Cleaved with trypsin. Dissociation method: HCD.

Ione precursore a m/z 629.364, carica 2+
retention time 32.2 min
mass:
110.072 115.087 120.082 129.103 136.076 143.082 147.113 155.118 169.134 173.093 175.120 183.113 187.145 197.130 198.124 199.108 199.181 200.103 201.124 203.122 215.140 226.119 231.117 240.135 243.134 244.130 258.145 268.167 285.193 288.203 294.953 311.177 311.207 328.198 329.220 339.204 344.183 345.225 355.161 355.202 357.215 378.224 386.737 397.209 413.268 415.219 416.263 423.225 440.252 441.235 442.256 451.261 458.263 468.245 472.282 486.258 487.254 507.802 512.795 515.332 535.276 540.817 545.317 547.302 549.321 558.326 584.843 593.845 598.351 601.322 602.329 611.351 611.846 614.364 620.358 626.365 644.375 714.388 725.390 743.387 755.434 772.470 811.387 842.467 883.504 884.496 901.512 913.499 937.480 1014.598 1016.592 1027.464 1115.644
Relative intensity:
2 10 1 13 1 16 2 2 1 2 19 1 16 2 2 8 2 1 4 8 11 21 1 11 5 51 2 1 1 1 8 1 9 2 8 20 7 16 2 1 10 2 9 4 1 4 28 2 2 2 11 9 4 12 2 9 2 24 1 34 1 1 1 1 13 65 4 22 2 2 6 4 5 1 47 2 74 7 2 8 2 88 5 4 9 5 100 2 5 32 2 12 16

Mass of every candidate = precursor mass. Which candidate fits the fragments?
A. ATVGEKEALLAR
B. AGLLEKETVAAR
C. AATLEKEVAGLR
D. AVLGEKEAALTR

C, i.e. AATLEKEVAGLR. Totals of matched b and y ions: 3 for A, 5 for B, 21 for C and 3 for D.

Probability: 0.99
Ions assigned: y(1) 175.120; y(2) 288.203; y(3) 345.225; y(4) 416.263; y(5) 515.332; y(6) 644.375; y(7) 772.470; y(7)(2+) 386.737; y(8) 901.512; y(8)(2+) 451.261; y(9) 1014.598; y(9)(2+) 507.802; y(10) 1115.644; y(10)(2+) 558.326; y(11)(2+) 593.845; b(2) 143.082; b(3) 244.130; b(4) 357.215; b(5) 486.258; b(8) 842.467; b(9) 913.499; y(3)-NH3 328.198; y(6)-H2O 626.365; y(7)-NH3(2+) 378.224; y(8)-H2O 883.504; y(8)-H2O(2+) 442.256; y(10)-H2O(2+) 549.321; y(11)-H2O(2+) 584.843; b(3)-H2O 226.119; b(4)-H2O 339.204; b(5)-H2O 468.245; b(7)-H2O 725.390; a(2) 115.087; a(4) 329.220; a(5) 458.263; parent-H2O(2+) 620.358; int AT 173.093; int TL-CO 187.145; int TL-H2O 197.130; int TL 215.140; int EK-H2O 240.135; int LE 243.134; int EK 258.145; int TLE 344.183; int ATLE 415.219